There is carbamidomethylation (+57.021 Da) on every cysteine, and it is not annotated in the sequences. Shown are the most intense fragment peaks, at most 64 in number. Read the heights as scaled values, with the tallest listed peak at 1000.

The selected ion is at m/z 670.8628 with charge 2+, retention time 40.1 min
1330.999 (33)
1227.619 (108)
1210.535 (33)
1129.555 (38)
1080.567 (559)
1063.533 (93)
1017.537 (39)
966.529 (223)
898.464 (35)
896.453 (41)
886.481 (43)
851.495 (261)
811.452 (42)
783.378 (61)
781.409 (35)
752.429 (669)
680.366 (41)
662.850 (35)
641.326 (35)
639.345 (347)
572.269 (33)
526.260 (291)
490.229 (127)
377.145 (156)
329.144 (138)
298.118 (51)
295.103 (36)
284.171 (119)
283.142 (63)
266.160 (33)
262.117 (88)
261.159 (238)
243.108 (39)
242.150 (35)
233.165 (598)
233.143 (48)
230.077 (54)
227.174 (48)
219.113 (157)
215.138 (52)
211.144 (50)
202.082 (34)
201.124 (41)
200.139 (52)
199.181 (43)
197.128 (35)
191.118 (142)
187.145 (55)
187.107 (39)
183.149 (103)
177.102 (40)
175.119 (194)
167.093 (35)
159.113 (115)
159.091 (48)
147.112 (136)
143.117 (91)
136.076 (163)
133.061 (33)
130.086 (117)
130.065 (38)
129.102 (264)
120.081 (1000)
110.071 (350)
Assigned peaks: 120.081 [imm(F)] | 136.076 [imm(Y)] | 175.119 [y1] | 199.181 [internal-LL-CO] | 202.082 [internal-ND-CO] | 227.174 [internal-LL] | 230.077 [internal-ND] | 233.165 [a2] | 261.159 [b2] | 262.117 [internal-FN] | 329.144 [internal-NDV] | 377.145 [internal-FND] | 490.229 [b4] | 526.260 [y4] | 572.269 [b5-NH3] | 639.345 [y5] | 752.429 [y6] | 851.495 [y7] | 966.529 [y8] | 1063.533 [y9-NH3] | 1080.567 [y9]
Peptide matches:
  LFNDVLLYTSR, firm, 99%
Backbone bonds with an ion: 7 of 10
From protein: FERM, ARHGEF and pleckstrin domain-containing protein 1 (FARP1, Q9Y4F1)
Order not shown by the fragments: L1-F2, Y8-S10

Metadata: The sample was taken from Homo sapiens. Recorded for this sample: run type: fraction series; strain: Hep3B; material: cells; health: hepatocellular carcinoma; method: Q Exactive, data-dependent LC-MS/MS; fraction: fraction 17. Precursors were fragmented using HCD.